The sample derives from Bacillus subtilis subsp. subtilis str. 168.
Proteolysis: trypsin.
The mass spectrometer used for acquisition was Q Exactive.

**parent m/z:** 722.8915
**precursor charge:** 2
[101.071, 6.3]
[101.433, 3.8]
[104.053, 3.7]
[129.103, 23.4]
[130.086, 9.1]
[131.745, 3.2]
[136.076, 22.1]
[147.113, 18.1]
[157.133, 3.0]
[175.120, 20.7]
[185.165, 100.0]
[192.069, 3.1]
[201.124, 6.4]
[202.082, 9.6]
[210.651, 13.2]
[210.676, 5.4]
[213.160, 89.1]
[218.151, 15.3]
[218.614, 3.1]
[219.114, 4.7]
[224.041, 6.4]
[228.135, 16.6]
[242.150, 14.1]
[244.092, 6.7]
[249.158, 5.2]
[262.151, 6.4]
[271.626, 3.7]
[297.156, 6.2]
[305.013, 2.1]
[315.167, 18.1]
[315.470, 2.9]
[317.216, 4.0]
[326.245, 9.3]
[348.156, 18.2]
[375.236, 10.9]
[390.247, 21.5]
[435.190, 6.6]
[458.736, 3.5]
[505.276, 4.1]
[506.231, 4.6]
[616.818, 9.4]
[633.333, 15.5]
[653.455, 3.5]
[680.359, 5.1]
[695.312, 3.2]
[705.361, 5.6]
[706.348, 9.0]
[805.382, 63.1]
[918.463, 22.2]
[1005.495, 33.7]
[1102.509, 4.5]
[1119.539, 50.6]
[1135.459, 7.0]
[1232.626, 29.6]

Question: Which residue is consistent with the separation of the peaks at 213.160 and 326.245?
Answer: The spacing of 113.085 matches leucine or isoleucine (L/I), whose residue mass is 113.084.

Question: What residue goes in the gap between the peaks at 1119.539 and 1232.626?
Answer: Gap 113.087: leucine or isoleucine (L/I), residue mass 113.084.

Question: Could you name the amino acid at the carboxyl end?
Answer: The residue is lysine (K).

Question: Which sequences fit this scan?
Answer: LVINSLGDQDSRK
Confidence in the match: 0.99

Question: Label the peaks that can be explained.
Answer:
  147.113 y1
  390.247 y3
  505.276 y4
  633.333 y5
  805.382 y7
  918.463 y8
  1005.495 y9
  1119.539 y10
  1232.626 y11
  616.818 y11(2+)
  213.160 b2
  326.245 b3
  129.103 y1-H2O
  130.086 y1-NH3
  1102.509 y10-NH3
  185.165 a2
  201.124 int SL
  202.082 int NS
  228.135 int IN
  244.092 int DQ
  297.156 int INS-H2O
  315.167 int INS
  101.071 immonium Q